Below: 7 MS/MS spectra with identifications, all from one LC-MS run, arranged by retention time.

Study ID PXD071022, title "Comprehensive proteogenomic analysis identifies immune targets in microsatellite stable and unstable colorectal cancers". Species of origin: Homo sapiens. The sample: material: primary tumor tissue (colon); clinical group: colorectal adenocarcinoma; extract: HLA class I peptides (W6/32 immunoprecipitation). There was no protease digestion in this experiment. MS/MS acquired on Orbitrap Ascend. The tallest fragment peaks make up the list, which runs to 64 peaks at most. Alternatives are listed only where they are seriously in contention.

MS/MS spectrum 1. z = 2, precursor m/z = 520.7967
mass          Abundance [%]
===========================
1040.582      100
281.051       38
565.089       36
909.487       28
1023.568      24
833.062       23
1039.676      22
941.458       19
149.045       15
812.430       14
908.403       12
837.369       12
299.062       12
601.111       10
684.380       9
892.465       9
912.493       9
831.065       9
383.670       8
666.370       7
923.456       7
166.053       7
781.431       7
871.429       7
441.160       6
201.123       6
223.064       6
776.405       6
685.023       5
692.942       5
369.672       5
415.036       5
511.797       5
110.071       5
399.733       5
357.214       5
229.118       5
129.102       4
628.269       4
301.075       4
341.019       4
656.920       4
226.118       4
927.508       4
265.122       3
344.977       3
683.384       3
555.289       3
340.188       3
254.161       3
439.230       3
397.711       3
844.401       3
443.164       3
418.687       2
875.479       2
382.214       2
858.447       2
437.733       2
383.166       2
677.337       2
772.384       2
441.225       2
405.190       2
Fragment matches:
- 357.214: y3
- 912.493: y8
- 684.380: b6
- 781.431: b7
- 909.487: b8
- 340.188: y3-NH3
- 666.370: b6-H2O
- 382.214: b7-H2O 2+
- 892.465: b8-NH3
- 511.797: prec-H2O 2+
- 1040.582: prec
Possible identities: {"KPRQSSPQL": 0.90}

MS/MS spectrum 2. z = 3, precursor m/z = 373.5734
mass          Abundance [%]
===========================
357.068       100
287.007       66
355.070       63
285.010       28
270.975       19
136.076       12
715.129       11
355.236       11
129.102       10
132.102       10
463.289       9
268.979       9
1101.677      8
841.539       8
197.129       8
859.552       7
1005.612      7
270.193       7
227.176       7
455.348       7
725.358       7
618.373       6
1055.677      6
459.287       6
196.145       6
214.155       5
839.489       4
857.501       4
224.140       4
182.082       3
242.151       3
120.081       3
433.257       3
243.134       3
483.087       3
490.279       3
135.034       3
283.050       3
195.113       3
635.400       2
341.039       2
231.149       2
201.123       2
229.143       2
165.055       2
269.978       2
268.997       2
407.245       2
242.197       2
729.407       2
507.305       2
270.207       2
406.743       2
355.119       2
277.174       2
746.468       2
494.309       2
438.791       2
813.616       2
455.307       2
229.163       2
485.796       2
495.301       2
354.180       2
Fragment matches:
- 132.102: y1
- 270.193: b2
- 433.257: b3
- 490.279: b4
- 618.373: b5
- 746.468: b6
- 859.552: b7
- 494.309: b8 2+
- 242.151: y2-H2O
- 243.134: y2-NH3
- 355.236: y3-H2O
- 841.539: b7-H2O
- 485.796: b8-NH3 2+
- 242.197: a2
- 136.076: immonium Y
Possible identities: {"RLYGKKIQL": 0.90}

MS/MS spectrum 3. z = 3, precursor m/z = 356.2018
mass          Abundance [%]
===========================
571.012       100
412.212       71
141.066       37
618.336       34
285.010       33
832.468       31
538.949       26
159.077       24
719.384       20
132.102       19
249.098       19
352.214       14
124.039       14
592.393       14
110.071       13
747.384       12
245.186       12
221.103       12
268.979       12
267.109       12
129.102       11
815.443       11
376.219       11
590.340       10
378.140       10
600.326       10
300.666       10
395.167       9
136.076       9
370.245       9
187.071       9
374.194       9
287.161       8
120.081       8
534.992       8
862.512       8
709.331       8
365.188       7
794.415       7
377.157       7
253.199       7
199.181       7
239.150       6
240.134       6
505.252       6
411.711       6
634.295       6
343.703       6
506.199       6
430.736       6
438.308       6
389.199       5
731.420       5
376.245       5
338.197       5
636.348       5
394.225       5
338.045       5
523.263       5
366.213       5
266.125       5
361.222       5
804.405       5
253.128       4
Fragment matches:
- 266.125: b2
- 395.167: b3
- 523.263: b4
- 636.348: b5
- 862.512: b7
- 187.071: y2-H2O
- 249.098: b2-NH3
- 377.157: b3-H2O
- 378.140: b3-NH3
- 505.252: b4-H2O
- 253.128: b4-H2O 2+
- 618.336: b5-H2O
- 731.420: b6-H2O
- 366.213: b6-H2O 2+
- 110.071: immonium H
Possible identities: {"HQEKLLLEG": 0.90}

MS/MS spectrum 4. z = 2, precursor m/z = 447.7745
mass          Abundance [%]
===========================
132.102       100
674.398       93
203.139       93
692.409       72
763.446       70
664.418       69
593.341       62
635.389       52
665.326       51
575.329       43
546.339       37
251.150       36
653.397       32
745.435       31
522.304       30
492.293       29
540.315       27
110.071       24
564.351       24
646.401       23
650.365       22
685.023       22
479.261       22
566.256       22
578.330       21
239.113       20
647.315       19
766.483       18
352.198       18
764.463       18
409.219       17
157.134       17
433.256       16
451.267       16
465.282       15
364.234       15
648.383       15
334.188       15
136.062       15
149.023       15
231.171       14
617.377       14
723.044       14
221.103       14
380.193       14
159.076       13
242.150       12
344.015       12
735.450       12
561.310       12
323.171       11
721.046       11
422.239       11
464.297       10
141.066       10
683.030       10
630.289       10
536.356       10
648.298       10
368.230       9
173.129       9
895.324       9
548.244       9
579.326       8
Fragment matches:
- 132.102: y1
- 203.139: y2
- 540.315: y5
- 653.397: y6
- 766.483: y7
- 242.150: b3
- 492.293: b5
- 593.341: b6
- 692.409: b7
- 763.446: b8
- 522.304: y5-H2O
- 635.389: y6-H2O
- 575.329: b6-H2O
- 674.398: b7-H2O
- 745.435: b8-H2O
- 464.297: a5
- 664.418: a7
- 735.450: a8
- 221.103: int(HT-H2O)
- 239.113: int(HT)
- 251.150: int(IH)
- 334.188: int(IHT-H2O)
- 352.198: int(IHT)
- 364.234: int(IIH)
- 409.219: int(HTVA)
- 451.267: int(IHTV)
- 465.282: int(IIHT)
- 110.071: immonium H
Possible identities: {"GAIIHTVAL": 0.99}

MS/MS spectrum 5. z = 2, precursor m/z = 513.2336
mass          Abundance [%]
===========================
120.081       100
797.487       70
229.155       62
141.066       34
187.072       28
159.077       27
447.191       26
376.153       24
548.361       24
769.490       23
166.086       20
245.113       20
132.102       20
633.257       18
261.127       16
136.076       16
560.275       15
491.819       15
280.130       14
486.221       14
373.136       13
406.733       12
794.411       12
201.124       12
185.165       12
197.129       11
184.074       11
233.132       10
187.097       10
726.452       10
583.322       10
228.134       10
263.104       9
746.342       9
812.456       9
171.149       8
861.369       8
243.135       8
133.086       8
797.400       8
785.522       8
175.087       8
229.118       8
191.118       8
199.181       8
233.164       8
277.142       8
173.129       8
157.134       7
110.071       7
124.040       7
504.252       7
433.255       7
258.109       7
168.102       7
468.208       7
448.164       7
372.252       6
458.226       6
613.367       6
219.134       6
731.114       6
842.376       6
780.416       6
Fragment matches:
- 166.086: y1
- 280.130: y2
- 187.072: b2
- 258.109: b3
- 373.136: b4
- 486.221: b5
- 633.257: b6
- 746.342: b7
- 263.104: y2-NH3
- 468.208: b5-H2O
- 842.376: b8-H2O
- 159.077: a2
- 458.226: a5
- 376.153: int(DIM(+15.99))
- 447.191: int(ADIM(+15.99))
- 120.081: immonium F
Possible identities: {"GEADIM(+15.99)INF": 0.99}

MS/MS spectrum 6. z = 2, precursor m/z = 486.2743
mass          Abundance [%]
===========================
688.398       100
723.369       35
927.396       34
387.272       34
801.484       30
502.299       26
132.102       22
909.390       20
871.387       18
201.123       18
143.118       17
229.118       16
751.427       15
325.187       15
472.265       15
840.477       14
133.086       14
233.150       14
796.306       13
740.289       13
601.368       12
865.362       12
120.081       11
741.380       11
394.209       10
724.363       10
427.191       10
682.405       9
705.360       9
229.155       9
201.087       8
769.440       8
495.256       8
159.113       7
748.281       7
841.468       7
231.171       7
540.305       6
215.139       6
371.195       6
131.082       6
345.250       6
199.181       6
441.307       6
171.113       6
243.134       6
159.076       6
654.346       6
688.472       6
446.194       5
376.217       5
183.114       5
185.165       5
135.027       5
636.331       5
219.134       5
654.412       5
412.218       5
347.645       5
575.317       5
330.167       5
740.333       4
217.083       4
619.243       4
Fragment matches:
- 132.102: y1
- 231.171: y2
- 229.118: b2
- 330.167: b3
- 540.305: b5
- 654.346: b6
- 741.380: b7
- 636.331: b6-H2O
- 723.369: b7-H2O
- 201.123: a2
Possible identities: {"VETPLNSVL": 0.99}

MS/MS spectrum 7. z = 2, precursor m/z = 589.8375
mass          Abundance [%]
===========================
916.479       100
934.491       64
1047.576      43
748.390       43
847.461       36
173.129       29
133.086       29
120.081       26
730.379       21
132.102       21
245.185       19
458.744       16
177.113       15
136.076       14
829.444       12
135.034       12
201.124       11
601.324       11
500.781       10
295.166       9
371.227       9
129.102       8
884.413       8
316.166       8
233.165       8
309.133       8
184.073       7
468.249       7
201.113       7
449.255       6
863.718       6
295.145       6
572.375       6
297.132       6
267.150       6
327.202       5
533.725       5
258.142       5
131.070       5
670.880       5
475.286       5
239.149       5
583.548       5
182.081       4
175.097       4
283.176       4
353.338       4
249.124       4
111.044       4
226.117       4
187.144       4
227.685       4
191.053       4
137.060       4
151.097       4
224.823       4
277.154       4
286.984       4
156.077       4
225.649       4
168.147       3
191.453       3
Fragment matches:
- 132.102: y1
- 245.185: y2
- 258.142: b2
- 371.227: b3
- 601.324: b5
- 748.390: b6
- 847.461: b7
- 934.491: b8
- 1047.576: b9
- 730.379: b6-H2O
- 829.444: b7-H2O
- 916.479: b8-H2O
- 458.744: b8-H2O 2+
- 173.129: int(SL-CO)
- 201.124: int(SL)
- 249.124: int(TF)
- 120.081: immonium F
Possible identities: {"KEIETFVSLL": 0.99}